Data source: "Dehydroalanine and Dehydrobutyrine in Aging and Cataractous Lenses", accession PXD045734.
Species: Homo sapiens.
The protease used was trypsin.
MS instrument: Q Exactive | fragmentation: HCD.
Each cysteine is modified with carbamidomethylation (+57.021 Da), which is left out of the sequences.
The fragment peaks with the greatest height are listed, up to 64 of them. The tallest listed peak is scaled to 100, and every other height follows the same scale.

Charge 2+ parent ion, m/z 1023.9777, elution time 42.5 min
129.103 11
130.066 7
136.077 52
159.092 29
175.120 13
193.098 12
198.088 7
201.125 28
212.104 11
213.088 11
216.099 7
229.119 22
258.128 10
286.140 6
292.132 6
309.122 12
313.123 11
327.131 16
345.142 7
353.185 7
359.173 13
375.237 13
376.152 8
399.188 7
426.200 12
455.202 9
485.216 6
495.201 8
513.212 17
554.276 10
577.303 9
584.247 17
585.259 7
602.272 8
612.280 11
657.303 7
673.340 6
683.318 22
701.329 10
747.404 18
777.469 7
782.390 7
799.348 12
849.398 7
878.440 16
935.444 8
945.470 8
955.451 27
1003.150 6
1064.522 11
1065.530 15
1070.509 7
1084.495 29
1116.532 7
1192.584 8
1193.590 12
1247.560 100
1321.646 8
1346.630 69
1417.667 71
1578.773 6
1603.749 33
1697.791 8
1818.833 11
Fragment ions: y2 (313.12), y7 (799.35), y8 (955.45), y9 (1084.50), y10 (1247.56), y11 (1346.63), y12 (1417.67), y13 (1603.75), y16 (1818.83), b2 (229.12), b3 (286.14), b7 (701.33), b12^2 (673.34), b5-H2O (426.20), b6-H2O (612.28), b7-H2O (683.32), b8-H2O (782.39), a2 (201.13), GGT-H2O internal (198.09), PN internal (212.10), GGT internal (216.10), AGY internal (292.13), EGGT internal (345.14), TWA internal (359.17), immonium Y (136.08), immonium W (159.09)
Suggested sequence: VEGGTWAVYERPNFAGYM
Probability: 99%
Modified residues: none | Theoretical neutral mass: 2045.9305 Da | Error: +5.0 ppm | Backbone bonds with an ion: 11 of 17 | Neutral mass: 2045.941 Da | Termini: one end was not made by the enzyme | Order not fixed by the main ion series: V1-E2, G4-T5, N13-G16, Y17-M18